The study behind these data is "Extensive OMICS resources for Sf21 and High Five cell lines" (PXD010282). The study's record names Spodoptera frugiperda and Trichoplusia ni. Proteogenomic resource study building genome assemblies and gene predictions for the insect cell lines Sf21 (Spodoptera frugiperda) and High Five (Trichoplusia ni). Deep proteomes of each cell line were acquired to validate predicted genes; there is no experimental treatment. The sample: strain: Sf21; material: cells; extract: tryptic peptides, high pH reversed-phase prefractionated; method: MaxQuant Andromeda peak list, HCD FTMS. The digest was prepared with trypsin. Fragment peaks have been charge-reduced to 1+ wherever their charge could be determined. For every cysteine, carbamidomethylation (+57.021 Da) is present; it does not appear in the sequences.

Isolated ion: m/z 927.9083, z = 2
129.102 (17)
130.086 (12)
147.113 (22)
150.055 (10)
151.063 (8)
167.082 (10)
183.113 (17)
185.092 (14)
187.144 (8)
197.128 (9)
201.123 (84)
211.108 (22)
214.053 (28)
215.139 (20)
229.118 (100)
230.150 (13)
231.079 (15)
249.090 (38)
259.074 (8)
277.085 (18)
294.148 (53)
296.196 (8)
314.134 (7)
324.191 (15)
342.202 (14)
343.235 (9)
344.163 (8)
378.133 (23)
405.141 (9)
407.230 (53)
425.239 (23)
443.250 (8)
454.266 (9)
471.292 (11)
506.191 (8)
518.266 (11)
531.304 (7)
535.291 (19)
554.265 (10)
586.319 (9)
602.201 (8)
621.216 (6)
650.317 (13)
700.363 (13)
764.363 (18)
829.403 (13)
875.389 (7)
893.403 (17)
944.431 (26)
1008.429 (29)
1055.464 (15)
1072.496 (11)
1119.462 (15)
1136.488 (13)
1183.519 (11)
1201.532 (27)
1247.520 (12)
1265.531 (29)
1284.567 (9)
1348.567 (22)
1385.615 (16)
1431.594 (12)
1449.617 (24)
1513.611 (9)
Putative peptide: EVITM(ox)EQDENDQLM(ox)K (prob. 0.99)
Molecular formula: C74H123N19O32S2
Precursor error: -0.1 ppm
Matched intensity: 82%
Backbone bonds with an ion: 13 of 14
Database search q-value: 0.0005
Order not fixed by the main ion series: E1-V2
Peak annotations: b2 229.12 | a2 201.12 | y3 407.23 | y2 294.15 | int TM(ox) 249.09 | y10 1265.53 | y8 1008.43 | y10-CH4SO 1201.53 | y8-CH4SO 944.43 | y12-CH4SO 1449.62 | b4-H2O 425.24 | int TM(ox)E 378.13 | y1 147.11 | y11-CH4SO 1348.57 | b2-H2O 211.11 | int IT 215.14 | y4 535.29 | int M(ox)E 277.09 | y6 764.36 | y1-H2O 129.10 | y7 893.40 | int TM(ox)-H2O 231.08 | y9-NH3 1119.46 | b3-H2O 324.19 | b3 342.20 | y7-CH4SO 829.40 | y9 1136.49 | y5 650.32 | y6-CH4SO 700.36 | y2-CH4SO 230.15 | y1-NH3 130.09 | y10-H2O 1247.52 | y4-CH4SO 471.29 | y4-NH3 518.27 | y9-CH4SO 1072.50 | int IT-H2O 197.13 | y3-CH4SO 343.24 | y5-CH4SO 586.32 | int M(ox)EQ 405.14 | y12 1513.61 | b4 443.25 | int M(ox)E-H2O 259.07 | int IT-CO 187.14 | int TM(ox)EQ 506.19 | y7-H2O 875.39